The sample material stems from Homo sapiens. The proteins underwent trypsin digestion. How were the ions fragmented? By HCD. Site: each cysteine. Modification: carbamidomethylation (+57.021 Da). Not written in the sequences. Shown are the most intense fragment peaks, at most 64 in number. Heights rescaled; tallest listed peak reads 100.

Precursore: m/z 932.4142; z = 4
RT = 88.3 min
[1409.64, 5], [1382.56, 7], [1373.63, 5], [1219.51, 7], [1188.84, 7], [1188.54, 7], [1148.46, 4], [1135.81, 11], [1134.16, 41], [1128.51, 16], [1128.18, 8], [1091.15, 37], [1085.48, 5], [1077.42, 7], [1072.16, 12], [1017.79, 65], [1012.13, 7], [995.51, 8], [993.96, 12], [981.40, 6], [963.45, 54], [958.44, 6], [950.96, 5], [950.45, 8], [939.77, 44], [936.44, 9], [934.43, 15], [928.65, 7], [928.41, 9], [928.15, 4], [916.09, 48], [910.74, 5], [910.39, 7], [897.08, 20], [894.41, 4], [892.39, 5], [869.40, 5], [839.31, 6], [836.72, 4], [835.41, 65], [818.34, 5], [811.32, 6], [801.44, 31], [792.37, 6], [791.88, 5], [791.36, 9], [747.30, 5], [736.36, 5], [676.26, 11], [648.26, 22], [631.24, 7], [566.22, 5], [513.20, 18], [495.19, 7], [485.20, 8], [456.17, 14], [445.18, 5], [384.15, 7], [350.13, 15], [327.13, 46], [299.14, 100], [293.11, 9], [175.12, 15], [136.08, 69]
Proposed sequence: YYEGYYAAGPGYGGRN[Deamidated]DSDPTYGQQGHPNTWKR, 0.95; else YYEGYYAAGPGYGGRNDSDPTYGQQGHPNTWKR selected as M+1, 0.05
Calculated monoisotopic mass: 3725.6196 Da; Matched intensity: 81%; Cleavages seen: 17 of 32; Protein match: Lipoma-preferred partner (LPP, Q93052); Residues the ladder does not order: P10-Y12, G13-N16, S18-D19, P20-T21, Y22-Q25, G26-H27, P28-K32
Interpreted peaks for the first candidate: 175.12 (y1), 801.44 (y6), 995.51 (y8), 736.36 (y12(2+)), 835.41 (y14(2+)), 936.44 (y16(2+)), 993.96 (y17(2+)), 791.36 (y21(3+)), 897.08 (y24(3+)), 1373.63 (y25(2+)), 916.09 (y25(3+)), 939.77 (y26(3+)), 963.45 (y27(3+)), 1017.79 (y28(3+)), 1072.16 (y29(3+)), 1091.15 (y30(3+)), 1134.16 (y31(3+)), 1188.54 (y32(3+)), 327.13 (b2), 456.17 (b3), 513.20 (b4), 676.26 (b5), 839.31 (b6), 981.40 (b8), 495.19 (b4-18), 299.14 (a2), 485.20 (a4), 648.26 (a5), 928.15 (prec-17(4+)), 293.11 (YE internal), 350.13 (YEG internal), 384.15 (GYY internal), 136.08 (Y immonium), 928.41 (prec-17(4+) isotope)